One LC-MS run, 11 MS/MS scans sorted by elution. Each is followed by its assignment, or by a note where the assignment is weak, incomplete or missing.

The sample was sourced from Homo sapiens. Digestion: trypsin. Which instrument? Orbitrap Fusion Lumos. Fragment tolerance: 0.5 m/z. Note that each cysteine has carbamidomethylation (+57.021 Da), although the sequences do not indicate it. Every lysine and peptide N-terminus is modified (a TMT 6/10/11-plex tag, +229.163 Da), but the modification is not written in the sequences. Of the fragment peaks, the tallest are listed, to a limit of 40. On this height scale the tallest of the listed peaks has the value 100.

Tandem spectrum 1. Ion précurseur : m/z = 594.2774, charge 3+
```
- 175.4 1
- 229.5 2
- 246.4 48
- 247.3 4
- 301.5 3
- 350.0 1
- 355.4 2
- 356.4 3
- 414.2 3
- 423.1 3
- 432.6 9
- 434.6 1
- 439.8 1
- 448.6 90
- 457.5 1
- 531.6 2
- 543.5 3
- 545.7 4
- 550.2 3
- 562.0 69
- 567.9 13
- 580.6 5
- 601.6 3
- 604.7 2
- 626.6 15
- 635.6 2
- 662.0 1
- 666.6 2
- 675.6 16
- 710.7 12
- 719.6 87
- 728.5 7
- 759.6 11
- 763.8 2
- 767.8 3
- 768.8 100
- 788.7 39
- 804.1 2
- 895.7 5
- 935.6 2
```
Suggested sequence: AGSRPQS(+79.97)PSGDADAR
Posterior probability: 90%
Other possibilities: none
Peak labels: 229.5 [y2-NH3], 246.4 [y2], 432.6 [y4], 448.6 [b7-H3PO4 2+], 562.0 [precursor-H3PO4 3+], 580.6 [b9-H2O 2+], 601.6 [b4], 604.7 [y6], 626.6 [b11-H3PO4 2+], 675.6 [b11 2+], 710.7 [b12 2+], 719.6 [b13-H3PO4 2+], 759.6 [b13-H2O 2+], 768.8 [b13 2+], 788.7 [y8], 895.7 [b7-H3PO4]

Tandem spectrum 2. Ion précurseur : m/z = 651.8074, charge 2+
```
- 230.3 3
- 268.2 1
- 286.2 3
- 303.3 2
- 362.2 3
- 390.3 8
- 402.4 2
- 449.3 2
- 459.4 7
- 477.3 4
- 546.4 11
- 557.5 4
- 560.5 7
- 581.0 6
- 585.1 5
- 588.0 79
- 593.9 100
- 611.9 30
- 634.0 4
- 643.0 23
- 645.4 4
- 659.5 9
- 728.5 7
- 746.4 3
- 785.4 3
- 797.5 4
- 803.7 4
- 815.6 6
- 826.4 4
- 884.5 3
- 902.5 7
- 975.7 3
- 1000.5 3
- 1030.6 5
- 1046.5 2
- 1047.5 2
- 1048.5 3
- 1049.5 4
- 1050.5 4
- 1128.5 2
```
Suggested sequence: CSS(+79.97)VTGVQR
Posterior probability: 95%
Other possibilities: none
Peak labels: 230.3 [y4 2+], 286.2 [y2-NH3], 303.3 [y2], 362.2 [a1], 390.3 [b1], 402.4 [y3], 449.3 [a2], 477.3 [b2], 546.4 [b3-H3PO4], 560.5 [y5], 643.0 [precursor-H2O 2+], 645.4 [b4-H3PO4], 659.5 [y6], 728.5 [y7-H3PO4], 746.4 [b5-H3PO4], 815.6 [y8-H3PO4], 902.5 [b7-H3PO4], 1000.5 [b7], 1030.6 [b8-H3PO4]

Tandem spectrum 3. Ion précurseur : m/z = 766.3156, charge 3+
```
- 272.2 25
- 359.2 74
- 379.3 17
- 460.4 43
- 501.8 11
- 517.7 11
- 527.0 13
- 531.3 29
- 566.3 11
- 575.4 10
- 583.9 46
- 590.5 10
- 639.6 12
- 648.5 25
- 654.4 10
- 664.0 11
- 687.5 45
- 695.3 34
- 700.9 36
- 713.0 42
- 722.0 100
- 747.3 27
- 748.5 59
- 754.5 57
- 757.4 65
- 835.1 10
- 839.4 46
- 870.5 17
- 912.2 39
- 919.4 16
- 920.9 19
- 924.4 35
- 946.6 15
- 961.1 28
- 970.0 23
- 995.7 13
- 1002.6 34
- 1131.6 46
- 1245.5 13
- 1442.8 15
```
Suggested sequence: AAS(+79.97)DGQYENQS(+79.97)PEATSPR
Posterior probability: 99%
Other possibilities: none
Peak labels: 272.2 [y2], 359.2 [y3], 379.3 [y7 2+], 460.4 [y4], 501.8 [b7 2+], 527.0 [y9 2+], 531.3 [y5], 566.3 [b8 2+], 583.9 [y10 2+], 639.6 [y11-H2O 2+], 648.5 [y11 2+], 654.4 [b4], 687.5 [b10 2+], 722.0 [b11-H3PO4 2+], 757.4 [y7], 835.1 [b13-H3PO4 2+], 839.4 [b6], 870.5 [b14-H3PO4 2+], 919.4 [b14 2+], 920.9 [b15-H3PO4 2+], 924.4 [y8], 961.1 [b15-H2O 2+], 970.0 [b15 2+], 1002.6 [b7], 1131.6 [b8], 1245.5 [b9]

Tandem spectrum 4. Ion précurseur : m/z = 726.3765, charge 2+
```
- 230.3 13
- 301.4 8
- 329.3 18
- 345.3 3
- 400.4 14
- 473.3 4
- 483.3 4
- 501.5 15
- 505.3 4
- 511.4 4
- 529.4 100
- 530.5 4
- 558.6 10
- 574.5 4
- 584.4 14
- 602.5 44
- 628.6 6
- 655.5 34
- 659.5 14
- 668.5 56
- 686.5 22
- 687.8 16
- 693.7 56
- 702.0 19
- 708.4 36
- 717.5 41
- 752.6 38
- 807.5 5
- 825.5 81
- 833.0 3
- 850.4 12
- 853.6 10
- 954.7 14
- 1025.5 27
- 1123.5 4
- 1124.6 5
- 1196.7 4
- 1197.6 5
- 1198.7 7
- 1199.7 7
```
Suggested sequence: VATTPGS(+79.97)PSLGR
Posterior probability: 99%
Other possibilities: none
Peak labels: 301.4 [a1], 329.3 [b1], 345.3 [y3], 400.4 [b2], 473.3 [a3], 483.3 [b3-H2O], 501.5 [b3], 511.4 [y5-H2O], 529.4 [y5], 530.5 [y5 isotope], 574.5 [a4], 584.4 [b4-H2O], 602.5 [b4], 655.5 [y7-H3PO4], 717.5 [precursor-H2O 2+], 752.6 [y8-H3PO4], 825.5 [b7-H3PO4], 850.4 [y8], 853.6 [y9-H3PO4], 954.7 [y10-H3PO4], 1025.5 [y11-H3PO4], 1123.5 [y11]

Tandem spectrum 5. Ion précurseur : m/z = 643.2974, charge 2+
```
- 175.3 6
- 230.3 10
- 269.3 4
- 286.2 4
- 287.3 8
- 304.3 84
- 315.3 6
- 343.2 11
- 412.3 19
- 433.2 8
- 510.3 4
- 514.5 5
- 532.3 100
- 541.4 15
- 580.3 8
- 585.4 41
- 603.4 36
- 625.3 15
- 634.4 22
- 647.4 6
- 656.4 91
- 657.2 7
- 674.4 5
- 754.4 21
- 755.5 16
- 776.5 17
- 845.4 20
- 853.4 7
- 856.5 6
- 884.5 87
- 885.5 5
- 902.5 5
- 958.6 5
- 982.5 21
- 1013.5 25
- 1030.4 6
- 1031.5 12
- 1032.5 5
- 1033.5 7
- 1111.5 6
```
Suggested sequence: IS(+79.97)EDVEER
Posterior probability: 99%
Other possibilities: none
Peak labels: 175.3 [y1], 286.2 [y2-H2O], 287.3 [y2-NH3], 304.3 [y2], 315.3 [a1], 343.2 [b1], 412.3 [b2-H3PO4], 433.2 [y3], 510.3 [b2], 532.3 [y4], 541.4 [b3-H3PO4], 634.4 [precursor-H2O 2+], 647.4 [y5], 656.4 [b4-H3PO4], 657.2 [b4-H3PO4 isotope], 754.4 [b4], 776.5 [y6], 845.4 [y7-H3PO4], 853.4 [b5], 884.5 [b6-H3PO4], 885.5 [b6-H3PO4 isotope], 982.5 [b6], 1013.5 [b7-H3PO4], 1111.5 [b7]

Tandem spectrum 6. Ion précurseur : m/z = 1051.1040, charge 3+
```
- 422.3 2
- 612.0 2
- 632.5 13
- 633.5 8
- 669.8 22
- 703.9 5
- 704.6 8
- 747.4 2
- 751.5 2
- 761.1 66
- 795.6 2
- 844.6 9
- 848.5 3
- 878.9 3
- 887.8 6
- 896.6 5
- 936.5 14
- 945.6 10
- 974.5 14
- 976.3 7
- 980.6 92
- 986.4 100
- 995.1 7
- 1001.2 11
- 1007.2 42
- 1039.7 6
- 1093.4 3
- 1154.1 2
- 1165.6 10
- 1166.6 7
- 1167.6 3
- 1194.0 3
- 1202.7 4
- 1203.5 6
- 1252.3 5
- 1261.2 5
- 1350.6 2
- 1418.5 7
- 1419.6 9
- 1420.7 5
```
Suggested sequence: none found

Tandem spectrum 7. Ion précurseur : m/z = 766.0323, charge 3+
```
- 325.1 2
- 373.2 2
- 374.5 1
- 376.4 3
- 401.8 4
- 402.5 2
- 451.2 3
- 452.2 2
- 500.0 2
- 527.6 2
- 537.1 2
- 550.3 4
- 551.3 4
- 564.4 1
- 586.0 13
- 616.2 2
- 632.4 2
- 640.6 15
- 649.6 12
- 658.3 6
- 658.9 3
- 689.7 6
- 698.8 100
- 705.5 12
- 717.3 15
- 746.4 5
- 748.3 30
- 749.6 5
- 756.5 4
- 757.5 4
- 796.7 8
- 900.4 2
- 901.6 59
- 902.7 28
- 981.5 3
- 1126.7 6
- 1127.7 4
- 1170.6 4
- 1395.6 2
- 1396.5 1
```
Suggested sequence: SSSTLPVPQPSS(+79.97)APPT(+79.97)PTR
Posterior probability: 45%
Other possibilities: SSSTLPVPQPS(+79.97)SAPPT(+79.97)PTR 40%
Too few site-determining ions to place the modification firmly.
Peak labels, assuming the first: 373.2 [y3], 376.4 [a2], 586.0 [y10 2+], 640.6 [y11-H2O 2+], 649.6 [y12-H3PO4 2+ or y11 2+], 705.5 [b5], 748.3 [y6], 796.7 [y14 2+], 901.6 [b7], 902.7 [b7 isotope], 1126.7 [b9], 1127.7 [b9 isotope], 1170.6 [y10], 1395.6 [y12], 1396.5 [y12 isotope]

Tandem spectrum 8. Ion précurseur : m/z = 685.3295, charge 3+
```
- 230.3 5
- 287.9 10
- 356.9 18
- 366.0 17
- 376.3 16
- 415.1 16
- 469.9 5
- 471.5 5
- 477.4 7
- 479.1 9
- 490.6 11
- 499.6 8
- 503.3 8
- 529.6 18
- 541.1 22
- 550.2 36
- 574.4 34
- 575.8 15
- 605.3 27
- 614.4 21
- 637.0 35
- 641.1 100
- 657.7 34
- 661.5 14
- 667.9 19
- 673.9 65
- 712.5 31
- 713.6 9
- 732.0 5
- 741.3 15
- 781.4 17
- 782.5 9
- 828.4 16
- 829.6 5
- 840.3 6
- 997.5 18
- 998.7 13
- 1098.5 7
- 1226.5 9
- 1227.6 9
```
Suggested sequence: CIFMSETQSS(+79.97)PTK
Posterior probability: 70%
Other possibilities: CIFMSETQS(+79.97)SPTK 30%
Too few site-determining ions to place the modification firmly.
Peak labels, assuming the first: 287.9 [y3 2+], 366.0 [y5-H3PO4 2+], 376.3 [y1], 415.1 [y5 2+], 469.9 [y6-H2O 2+], 477.4 [y2], 479.1 [y6 2+], 490.6 [b6-H2O 2+], 499.6 [b6 2+], 503.3 [b2], 529.6 [y7 2+], 541.1 [b7-H2O 2+], 550.2 [b7 2+], 574.4 [y3], 605.3 [b8-H2O 2+ or b8-NH3 2+], 657.7 [b9 2+], 732.0 [b10-H2O 2+], 741.3 [y4 or b10 2+], 781.4 [b4], 782.5 [b4 isotope], 828.4 [y5], 829.6 [y5 isotope], 997.5 [b6], 998.7 [b6 isotope], 1098.5 [b7], 1226.5 [b8], 1227.6 [b8 isotope]

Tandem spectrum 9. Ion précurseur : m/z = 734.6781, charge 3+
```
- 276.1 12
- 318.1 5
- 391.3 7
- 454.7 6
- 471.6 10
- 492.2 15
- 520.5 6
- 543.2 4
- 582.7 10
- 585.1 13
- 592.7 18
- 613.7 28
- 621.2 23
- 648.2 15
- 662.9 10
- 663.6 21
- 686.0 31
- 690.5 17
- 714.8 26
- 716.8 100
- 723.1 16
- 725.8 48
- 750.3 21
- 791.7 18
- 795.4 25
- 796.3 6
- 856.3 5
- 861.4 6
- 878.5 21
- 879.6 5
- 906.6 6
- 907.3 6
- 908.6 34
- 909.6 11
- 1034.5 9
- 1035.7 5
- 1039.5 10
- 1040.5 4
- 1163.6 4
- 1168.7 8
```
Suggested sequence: TST(+79.97)PVIMEGVQEETDTR
Posterior probability: 55%
Other possibilities: TS(+79.97)TPVIMEGVQEETDTR 35%; T(+79.97)STPVIMEGVQEETDTR 5%
Too few site-determining ions to place the modification firmly.
Peak labels, assuming the first: 276.1 [y2], 391.3 [y3], 454.7 [b6 2+], 492.2 [y4], 582.7 [y10 2+], 585.1 [b8 2+], 613.7 [b9 2+ or b10-H3PO4 2+], 621.2 [y5], 648.2 [y11 2+], 662.9 [b10 2+], 750.3 [y6], 791.7 [b12 2+], 795.4 [b5], 796.3 [b5 isotope], 856.3 [b13 2+], 861.4 [y7-NH3], 878.5 [y7], 879.6 [y7 isotope], 906.6 [b14 2+], 908.6 [b6], 909.6 [b6 isotope], 1034.5 [y9], 1035.7 [y9 isotope], 1039.5 [b7], 1040.5 [b7 isotope], 1163.6 [y10], 1168.7 [b8]

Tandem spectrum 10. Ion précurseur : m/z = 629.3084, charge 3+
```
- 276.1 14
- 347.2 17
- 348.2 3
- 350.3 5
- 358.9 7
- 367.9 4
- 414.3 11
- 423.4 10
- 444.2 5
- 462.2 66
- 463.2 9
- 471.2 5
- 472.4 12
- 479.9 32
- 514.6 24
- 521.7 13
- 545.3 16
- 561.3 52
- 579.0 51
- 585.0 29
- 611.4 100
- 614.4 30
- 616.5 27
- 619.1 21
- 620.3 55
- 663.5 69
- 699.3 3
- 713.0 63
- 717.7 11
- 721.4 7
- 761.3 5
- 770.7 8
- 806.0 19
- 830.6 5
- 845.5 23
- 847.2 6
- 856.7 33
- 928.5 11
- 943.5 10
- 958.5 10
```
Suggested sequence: DTVATQLS(+79.97)EAVDATR
Posterior probability: 99%
Other possibilities: none
Peak labels: 276.1 [y2], 347.2 [y3], 423.4 [b6 2+], 444.2 [y4-H2O], 462.2 [y4], 463.2 [y4 isotope], 472.4 [y9-H3PO4 2+], 479.9 [b7 2+], 514.6 [b8-H3PO4 2+], 521.7 [y9 2+], 545.3 [b3], 561.3 [y5], 579.0 [b9-H3PO4 2+], 614.4 [b10-H3PO4 2+], 616.5 [b4], 663.5 [b10 2+], 713.0 [b11 2+], 770.7 [b12 2+], 806.0 [b13 2+], 845.5 [b6], 856.7 [b14 2+], 928.5 [y8], 943.5 [y9-H3PO4], 958.5 [b7]

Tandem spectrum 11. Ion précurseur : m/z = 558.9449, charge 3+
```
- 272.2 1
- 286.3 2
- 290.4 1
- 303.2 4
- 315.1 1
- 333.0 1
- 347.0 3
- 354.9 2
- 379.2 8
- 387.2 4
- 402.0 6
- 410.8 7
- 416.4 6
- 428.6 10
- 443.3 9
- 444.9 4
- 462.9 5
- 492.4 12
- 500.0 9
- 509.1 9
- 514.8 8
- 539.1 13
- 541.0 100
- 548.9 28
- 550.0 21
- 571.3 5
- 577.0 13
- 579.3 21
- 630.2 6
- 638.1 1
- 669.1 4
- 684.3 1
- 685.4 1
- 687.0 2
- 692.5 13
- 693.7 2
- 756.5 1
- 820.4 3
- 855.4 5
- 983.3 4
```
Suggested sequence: SNS(+79.97)AWQIYLQR
Posterior probability: 55%
Other possibilities: S(+79.97)NSAWQIYLQR 45%
Too few site-determining ions to place the modification firmly.
Peak labels, assuming the first: 303.2 [y2], 347.0 [y5 2+], 379.2 [b5-H3PO4 2+], 410.8 [y6 2+], 416.4 [y3], 428.6 [b5 2+], 443.3 [b6-H3PO4 2+], 492.4 [b6 2+], 500.0 [b7-H3PO4 2+], 539.1 [y8 2+], 548.9 [b7 2+], 571.3 [b4-H3PO4], 579.3 [y4], 630.2 [b8 2+], 687.0 [b9 2+], 692.5 [y5], 820.4 [y6], 855.4 [b5], 983.3 [b6]